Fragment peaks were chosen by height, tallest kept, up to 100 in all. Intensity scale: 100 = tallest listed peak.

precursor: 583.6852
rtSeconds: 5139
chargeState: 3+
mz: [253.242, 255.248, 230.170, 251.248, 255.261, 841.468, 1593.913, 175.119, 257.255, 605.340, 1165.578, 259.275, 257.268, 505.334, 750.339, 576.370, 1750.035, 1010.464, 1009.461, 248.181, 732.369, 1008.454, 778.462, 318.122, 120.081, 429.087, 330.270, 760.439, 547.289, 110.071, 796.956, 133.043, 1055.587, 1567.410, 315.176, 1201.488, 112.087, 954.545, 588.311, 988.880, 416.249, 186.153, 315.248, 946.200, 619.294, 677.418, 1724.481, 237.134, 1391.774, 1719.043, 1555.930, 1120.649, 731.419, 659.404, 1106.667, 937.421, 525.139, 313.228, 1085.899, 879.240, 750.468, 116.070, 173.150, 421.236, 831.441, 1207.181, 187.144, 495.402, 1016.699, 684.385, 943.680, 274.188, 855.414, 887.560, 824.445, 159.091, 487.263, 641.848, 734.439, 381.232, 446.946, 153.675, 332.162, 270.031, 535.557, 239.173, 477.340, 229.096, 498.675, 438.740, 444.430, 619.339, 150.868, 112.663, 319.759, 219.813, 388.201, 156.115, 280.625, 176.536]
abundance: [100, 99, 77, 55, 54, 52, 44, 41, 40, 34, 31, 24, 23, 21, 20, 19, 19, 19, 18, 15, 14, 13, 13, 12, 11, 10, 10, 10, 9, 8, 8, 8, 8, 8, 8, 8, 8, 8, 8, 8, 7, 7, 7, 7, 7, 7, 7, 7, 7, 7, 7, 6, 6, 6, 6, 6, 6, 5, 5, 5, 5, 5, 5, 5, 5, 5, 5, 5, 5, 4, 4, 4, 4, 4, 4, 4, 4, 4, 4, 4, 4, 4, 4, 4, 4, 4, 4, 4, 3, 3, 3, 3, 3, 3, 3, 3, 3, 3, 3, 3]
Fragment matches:
mz,ion
175.12,y1 +R
274.19,y2 +V
605.34,y5 +PFS
1391.77,y12
505.33,b2 +K[+229.1629]F
576.37,b3 +A
677.42,b4 +T
778.46,b5 +T
588.31,y5-NH3
841.47,y7-NH3
421.24,y7-NH3^2+
954.55,y8-NH3
659.40,b4-H2O
330.27,a1
477.34,a2
750.47,a5
332.16,PFS internal
684.39,PRPFSV internal
112.09,imm R-NH3
120.08,imm F
230.17,whole tag
Best hit: K[+229.1629]FATTIPRPFSVR (prob. 85%) / [+229.1629]-KFATTIPRPFSVR (prob. 10%)
Positional isomers that this scan does not fully resolve.
Modified residues: a TMT 6/10/11-plex tag on K1
Monoisotopic mass: 1748.0300 Da
Matched intensity: 27%
Bond coverage: 8 of 12
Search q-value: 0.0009
Protein: Phenylalanine-4-hydroxylase (A0A3Q2D4E9)
Species: Cyprinodon variegatus
Precursor neutral mass: 1748.034 Da

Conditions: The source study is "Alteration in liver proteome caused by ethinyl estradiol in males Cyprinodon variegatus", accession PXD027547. Origin (species): Cyprinodon variegatus. The protein sample was treated with trypsin for digestion. The spectra were recorded on LTQ Orbitrap Elite.